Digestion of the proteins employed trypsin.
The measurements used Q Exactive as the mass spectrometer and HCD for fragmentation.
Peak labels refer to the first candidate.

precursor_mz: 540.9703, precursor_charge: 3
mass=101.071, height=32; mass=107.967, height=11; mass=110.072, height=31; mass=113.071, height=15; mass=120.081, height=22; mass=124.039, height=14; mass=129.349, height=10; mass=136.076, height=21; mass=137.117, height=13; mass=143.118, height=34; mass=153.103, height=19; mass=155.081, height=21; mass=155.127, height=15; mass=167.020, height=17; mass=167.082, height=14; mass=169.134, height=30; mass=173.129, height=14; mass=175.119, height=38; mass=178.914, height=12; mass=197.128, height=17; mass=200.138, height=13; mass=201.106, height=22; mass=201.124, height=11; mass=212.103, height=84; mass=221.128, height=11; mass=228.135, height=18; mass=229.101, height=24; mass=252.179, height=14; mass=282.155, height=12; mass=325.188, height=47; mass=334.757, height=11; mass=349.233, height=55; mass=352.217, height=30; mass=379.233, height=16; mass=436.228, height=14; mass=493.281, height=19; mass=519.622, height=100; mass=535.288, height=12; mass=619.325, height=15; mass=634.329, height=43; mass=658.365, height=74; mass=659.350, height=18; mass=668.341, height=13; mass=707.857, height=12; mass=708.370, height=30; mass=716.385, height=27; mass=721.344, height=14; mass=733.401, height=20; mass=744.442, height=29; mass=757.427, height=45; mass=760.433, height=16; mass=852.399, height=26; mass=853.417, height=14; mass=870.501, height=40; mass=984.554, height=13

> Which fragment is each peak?
| m/z | ion |
|---|---|
| 155.127 | y1 |
| 252.179 | y2 |
| 349.233 | y3 |
| 175.119 | y3 2+ |
| 493.281 | y5 |
| 352.217 | y7 2+ |
| 760.433 | y8 |
| 282.155 | b5 2+ |
| 634.329 | b6 |
| 733.401 | b7 |
| 137.117 | y1-H2O |
| 870.501 | y9-H2O |
| 716.385 | b7-NH3 |
| 535.288 | parent-NH3 3+ |
| 325.188 | internal GPLG |
| 436.228 | internal HVQA |
| 101.071 | imm(Q) |
| 110.072 | imm(H) |

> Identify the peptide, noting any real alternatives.
TPHVQAVQGPLGSPPK(+8.01) [confident, 99%]

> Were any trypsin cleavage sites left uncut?
None.

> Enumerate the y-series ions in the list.
y1, y2, y3, y5, y7 and y8.

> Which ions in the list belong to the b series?
b5, b6 and b7.